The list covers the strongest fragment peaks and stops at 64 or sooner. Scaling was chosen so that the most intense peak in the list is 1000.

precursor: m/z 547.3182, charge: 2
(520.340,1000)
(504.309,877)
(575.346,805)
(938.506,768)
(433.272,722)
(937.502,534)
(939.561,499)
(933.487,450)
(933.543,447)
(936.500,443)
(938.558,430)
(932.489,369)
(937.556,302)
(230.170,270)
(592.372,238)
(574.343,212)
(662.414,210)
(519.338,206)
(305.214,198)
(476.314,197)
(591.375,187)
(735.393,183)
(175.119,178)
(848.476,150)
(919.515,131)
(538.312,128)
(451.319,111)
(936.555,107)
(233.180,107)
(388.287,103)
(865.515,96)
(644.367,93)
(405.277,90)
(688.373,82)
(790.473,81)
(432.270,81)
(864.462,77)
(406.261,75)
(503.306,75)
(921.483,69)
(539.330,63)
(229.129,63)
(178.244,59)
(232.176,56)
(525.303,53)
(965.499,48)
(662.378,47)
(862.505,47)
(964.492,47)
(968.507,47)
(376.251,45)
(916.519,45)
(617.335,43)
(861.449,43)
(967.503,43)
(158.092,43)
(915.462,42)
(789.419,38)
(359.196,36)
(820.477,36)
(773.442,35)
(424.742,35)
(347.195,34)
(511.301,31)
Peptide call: [TMTpro]-TAGGSGLAR
Match confidence: highly likely, 90%
PTMs: a TMTpro tag on the N-terminus
Monoisotopic mass: 1092.6212 Da
Precursor error: +0.6 ppm
Explained intensity: 11%
Bond coverage: 5 of 8
From protein: E3 ubiquitin-protein ligase TRIP12 (TRIP12, Q14669)
Taxon: Homo sapiens
Precursor neutral mass: 1092.622 Da
Residues whose order the peaks leave open: G3-G6
Peaks accounted for:
- y1, 175.12
- y7, 617.34
- y8, 688.37
- b1, 406.26
- b6, 735.39
- b7, 848.48
- b8, 919.52
- y1-17, 158.09
- y2-17, 229.13
- a7, 820.48
- parent-18(2+), 538.31
- cleaved tag, 305.21

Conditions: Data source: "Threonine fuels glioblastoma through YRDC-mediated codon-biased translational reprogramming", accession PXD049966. The sample was taken from Homo sapiens. The digesting enzyme was trypsin. The peptide ions were fragmented by HCD; the mass spectrometer was Orbitrap Fusion Lumos.